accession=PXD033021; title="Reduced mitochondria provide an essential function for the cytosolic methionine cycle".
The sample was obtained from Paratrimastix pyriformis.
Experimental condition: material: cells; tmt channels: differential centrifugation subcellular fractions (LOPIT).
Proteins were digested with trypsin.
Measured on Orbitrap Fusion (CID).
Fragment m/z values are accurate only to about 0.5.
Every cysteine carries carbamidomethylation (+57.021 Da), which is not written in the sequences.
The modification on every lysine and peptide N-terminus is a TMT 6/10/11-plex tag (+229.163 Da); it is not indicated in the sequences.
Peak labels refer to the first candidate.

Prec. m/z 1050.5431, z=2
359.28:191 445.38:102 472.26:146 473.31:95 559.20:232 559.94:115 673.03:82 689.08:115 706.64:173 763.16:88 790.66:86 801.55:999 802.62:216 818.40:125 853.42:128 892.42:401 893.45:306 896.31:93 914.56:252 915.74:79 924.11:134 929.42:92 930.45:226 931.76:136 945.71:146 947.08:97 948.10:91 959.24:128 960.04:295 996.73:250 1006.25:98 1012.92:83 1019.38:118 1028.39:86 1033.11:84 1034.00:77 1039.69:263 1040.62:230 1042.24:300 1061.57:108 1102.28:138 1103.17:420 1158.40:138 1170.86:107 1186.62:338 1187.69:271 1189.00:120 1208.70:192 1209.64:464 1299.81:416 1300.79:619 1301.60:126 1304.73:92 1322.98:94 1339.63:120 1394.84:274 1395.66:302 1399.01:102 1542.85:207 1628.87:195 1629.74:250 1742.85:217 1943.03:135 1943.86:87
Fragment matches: b1+ at 359.28 | y3-NH3+ at 445.38 | b2+ at 472.26 | b3+ or y4-NH3+ at 559.20 | y11-H2O++ at 689.08 | b4+ at 706.64 | y6+ at 801.55 | y6+ isotope at 802.62 | b6+ at 892.42 | y7+ at 914.56 | y7+ isotope at 915.74 | b7+ at 1039.69 | y8+ at 1061.57 | b8+ at 1186.62 | b8+ isotope at 1187.69 | y9+ at 1208.70 | b9+ at 1299.81 | y11+ at 1394.84 | y13+ at 1628.87
Top candidate: EISFGEFFLPQNWTR [confident]
Molecular formula: C97[13C]4H143N22[15N]O26
Error: +1.8 ppm
Explained intensity: 40%
Source protein: Integral membrane protein (PAPYR_6334, A0ABQ8UFL1)
Position in protein: 87-101
Protein's organism: Paratrimastix pyriformis
Neutral mass: 2099.072 Da